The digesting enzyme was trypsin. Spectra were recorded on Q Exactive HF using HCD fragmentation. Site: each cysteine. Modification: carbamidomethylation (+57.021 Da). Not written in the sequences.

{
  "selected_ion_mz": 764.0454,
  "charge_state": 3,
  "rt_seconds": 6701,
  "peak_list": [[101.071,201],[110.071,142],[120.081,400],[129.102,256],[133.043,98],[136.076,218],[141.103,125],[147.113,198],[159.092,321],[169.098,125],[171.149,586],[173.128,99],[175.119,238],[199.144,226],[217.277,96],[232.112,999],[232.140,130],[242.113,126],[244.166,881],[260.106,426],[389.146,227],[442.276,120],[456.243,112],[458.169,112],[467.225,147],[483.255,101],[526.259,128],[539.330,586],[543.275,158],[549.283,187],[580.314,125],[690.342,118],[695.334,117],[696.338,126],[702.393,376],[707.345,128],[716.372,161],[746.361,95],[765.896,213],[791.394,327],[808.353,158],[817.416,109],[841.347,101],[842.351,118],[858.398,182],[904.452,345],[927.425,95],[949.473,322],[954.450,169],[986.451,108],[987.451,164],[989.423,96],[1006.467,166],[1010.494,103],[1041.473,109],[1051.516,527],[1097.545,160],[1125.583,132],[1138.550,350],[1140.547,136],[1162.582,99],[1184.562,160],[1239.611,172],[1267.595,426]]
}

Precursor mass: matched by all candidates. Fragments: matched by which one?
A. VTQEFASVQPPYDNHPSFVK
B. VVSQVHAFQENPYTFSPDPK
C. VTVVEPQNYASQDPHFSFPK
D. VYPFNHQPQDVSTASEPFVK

Answer: B
Matched b and y ions by option: 1 for A, 12 for B, 2 for C and 2 for D.

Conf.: very strong
Explained peaks:
mz,ion
147.113,y(1)
244.166,y(2)
456.243,y(4)
543.275,y(5)
690.342,y(6)
791.394,y(7)
954.450,y(8)
1051.516,y(9)
526.259,y(9)++
199.144,b(2)
1125.583,b(10)
1239.611,b(11)
129.102,y(1)-H2O
171.149,a(2)
101.071,imm. Q
110.071,imm. H
120.081,imm. F
136.076,imm. Y
Looks chimeric with: TVHDMEQFGQQQYDIYER/3 at m/z 763.01, with y(1) 175.119, y(3) 467.225, y(5) 695.334, b(7) 841.347, y(6) 858.398, y(7) 986.451